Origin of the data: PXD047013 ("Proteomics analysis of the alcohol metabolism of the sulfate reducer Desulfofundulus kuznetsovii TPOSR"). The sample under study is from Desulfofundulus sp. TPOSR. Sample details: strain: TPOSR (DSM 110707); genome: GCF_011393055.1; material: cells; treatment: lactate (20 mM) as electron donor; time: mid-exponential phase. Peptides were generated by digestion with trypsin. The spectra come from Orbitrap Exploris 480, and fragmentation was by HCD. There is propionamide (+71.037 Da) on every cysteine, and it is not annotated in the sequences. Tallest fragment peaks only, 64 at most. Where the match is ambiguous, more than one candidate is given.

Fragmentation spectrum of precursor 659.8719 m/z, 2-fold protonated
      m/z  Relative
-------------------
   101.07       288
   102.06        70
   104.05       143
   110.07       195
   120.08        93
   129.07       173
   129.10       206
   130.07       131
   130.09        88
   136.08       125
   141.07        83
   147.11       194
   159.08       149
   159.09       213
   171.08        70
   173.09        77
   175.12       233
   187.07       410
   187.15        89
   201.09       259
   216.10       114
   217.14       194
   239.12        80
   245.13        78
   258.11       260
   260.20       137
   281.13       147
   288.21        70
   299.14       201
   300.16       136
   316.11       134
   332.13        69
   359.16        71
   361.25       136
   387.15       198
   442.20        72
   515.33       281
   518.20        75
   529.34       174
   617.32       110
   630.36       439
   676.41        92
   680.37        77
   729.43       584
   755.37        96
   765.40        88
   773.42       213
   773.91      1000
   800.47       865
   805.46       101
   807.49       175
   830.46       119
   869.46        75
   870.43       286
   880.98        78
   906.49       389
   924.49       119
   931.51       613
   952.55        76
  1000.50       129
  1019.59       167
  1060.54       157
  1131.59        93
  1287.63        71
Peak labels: 147.11 y1, 260.20 y2, 361.25 y3, 529.34 y5, 676.41 y6, 805.46 y7, 906.49 y8, 1019.59 y9, 187.07 b2, 300.16 b3, 129.10 y1-H2O, 130.09 y1-NH3, 159.08 a2, 102.06 E immonium, 120.08 F immonium
Assignment: GEILTEFPATLK
ID confidence: firm
Modified residues: none
Molecular formula: C61H99N13O19
Mass error: +8.5 ppm
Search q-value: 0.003
Neutral mass: 1317.729 Da